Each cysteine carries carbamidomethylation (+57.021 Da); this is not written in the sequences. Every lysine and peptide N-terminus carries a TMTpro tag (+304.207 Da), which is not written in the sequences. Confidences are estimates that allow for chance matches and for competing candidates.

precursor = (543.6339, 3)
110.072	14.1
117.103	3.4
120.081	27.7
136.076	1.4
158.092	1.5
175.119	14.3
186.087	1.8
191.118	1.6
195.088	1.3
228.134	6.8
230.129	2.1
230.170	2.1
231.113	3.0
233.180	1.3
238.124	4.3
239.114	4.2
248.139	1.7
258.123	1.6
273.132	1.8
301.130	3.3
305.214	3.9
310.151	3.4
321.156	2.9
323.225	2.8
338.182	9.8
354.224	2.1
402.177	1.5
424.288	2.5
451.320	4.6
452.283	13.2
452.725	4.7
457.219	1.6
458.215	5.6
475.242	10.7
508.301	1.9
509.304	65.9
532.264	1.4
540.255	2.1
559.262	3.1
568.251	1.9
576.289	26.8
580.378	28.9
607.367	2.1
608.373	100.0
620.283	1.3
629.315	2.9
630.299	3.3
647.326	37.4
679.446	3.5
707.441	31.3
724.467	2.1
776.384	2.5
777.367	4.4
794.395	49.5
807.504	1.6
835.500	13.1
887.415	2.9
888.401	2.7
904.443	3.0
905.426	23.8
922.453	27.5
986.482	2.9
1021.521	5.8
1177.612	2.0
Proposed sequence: FGVVQFATHYR (near certain)
Elemental formula: C71[13C]7H114N18[15N]2O18
Monoisotopic mass: 1627.8796 Da
Intensity explained: 92%
Cleavages seen: 10 of 10
Protein: Collagen alpha-6(VI) chain (LOC103065903, A0A9F5IJ11)
Taxon: Python bivittatus
Measured neutral mass: 1627.880 Da
Order not fixed by the main ion series: none
Interpreted peaks:
110.072 immonium H
120.081 immonium F
136.076 immonium Y
158.092 y1-NH3
175.119 y1
228.134 internal VQ
238.124 y3^2+
239.114 internal TH
273.132 internal HY-CO
301.130 internal HY
305.214 cleaved tag
310.151 internal ATH
321.156 y2-NH3
338.182 y2
402.177 internal THY
424.288 a1
452.283 b1
452.725 y7-H2O^2+
457.219 internal FATH
458.215 y3-NH3
475.242 y3
509.304 b2
559.262 y4-NH3
576.289 y4
580.378 a3
608.373 b3
629.315 y5-H2O
630.299 y5-NH3
647.326 y5
679.446 a4
707.441 b4
776.384 y6-H2O
777.367 y6-NH3
794.395 y6
807.504 a5
835.500 b5
904.443 y7-H2O
905.426 y7-NH3
922.453 y7
1021.521 y8
1177.612 y10

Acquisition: The sample analysed here came from Python bivittatus. Conditions of this sample: material: heart ventricle tissue; mixed: pooled feeding timepoints (TMT multiplex). The protein sample was treated with trypsin for digestion. Instrument | Q Exactive HF-X. Fragment m/z values are singly charged equivalents where a charge could be assigned, and as recorded otherwise.